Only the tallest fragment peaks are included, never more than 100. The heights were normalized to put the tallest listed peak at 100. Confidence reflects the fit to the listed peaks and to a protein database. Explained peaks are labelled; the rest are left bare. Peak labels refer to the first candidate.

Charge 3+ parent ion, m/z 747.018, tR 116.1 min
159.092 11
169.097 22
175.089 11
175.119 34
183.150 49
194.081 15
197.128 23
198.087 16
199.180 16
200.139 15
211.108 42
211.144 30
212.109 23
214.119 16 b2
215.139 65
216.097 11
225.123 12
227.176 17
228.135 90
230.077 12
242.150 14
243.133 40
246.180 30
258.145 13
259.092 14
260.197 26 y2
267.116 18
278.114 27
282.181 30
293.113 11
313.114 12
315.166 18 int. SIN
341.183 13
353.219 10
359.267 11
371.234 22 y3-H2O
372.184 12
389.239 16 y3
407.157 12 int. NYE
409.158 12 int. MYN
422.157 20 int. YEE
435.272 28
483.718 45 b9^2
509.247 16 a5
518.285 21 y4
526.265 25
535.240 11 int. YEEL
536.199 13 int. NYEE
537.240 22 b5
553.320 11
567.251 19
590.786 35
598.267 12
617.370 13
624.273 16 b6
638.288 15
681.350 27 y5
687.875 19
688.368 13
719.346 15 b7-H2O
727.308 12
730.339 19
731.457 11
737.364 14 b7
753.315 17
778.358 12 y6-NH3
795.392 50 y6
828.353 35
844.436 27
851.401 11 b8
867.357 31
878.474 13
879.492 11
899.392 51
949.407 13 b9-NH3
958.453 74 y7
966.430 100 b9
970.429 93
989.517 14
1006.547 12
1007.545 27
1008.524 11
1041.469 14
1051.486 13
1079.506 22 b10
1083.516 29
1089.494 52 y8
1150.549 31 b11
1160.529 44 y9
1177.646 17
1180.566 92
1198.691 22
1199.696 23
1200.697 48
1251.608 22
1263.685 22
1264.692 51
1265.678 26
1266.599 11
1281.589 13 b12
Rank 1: VNDAHSINDLAMYNYEELK (confidence 0.99)
Molecular formula: C97H147N25O34S
Monoisotopic mass: 2238.0263 Da
Matched intensity: 31%
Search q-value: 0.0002
Order not shown by the fragments: V1-N2, D3-H5, L18-K19

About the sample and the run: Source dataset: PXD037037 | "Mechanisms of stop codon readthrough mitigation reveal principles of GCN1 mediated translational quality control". The study's record names Caenorhabditis elegans and Homo sapiens. Digestion enzyme: trypsin. Mass spectrometer Q Exactive HF, fragmentation HCD.